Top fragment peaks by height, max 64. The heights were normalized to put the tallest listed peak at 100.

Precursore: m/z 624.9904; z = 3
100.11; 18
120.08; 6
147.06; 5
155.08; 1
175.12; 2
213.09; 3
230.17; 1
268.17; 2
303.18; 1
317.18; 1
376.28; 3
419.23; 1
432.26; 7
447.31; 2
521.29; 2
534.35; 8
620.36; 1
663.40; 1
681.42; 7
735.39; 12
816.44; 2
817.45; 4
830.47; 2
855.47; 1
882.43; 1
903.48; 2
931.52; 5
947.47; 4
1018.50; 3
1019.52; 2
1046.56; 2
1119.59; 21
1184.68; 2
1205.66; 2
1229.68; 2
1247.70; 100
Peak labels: 376.28 = y1 +K[TMT6plex], 447.31 = y2 +A, 534.35 = y3 +S, 681.42 = y4 +F, 855.47 = y5 +C[Propionamide], 521.29 = b2 +[TMT6plex]-YQ, 620.36 = b3 +V, 735.39 = b4 +D, 947.47 = b6 +PD, 1018.50 = b7 +A, 663.40 = y4-H2O, 419.23 = y5-H2O++, 120.08 = immonium F, 230.17 = whole tag
ID: [TMT6plex]-YQVDPDAC[Propionamide]FSAK[TMT6plex] - almost certain, 99%
Chemical formula: C78[13C]8H131N17[15N]2O25S
Monoisotopic mass: 1871.9493 Da
Explained intensity: 22%
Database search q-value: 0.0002
Protein: Non-selective voltage-gated ion channel VDAC1 (Vdac1, Q60932)
Location: 238-249
Precursor neutral mass: 1871.949 Da
Residues whose order the peaks leave open: Y1-Q2, P5-D6

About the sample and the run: The analysed material came from Mus musculus. The sample: material: brain myelin; mixed conditions: wild type and FA2H knockout at 6, 13 and 17 months. The digest was prepared with trypsin. Spectra were acquired on LTQ Orbitrap Velos. Multiply charged fragments may be listed at their singly charged m/z, since the data were charge-deconvoluted.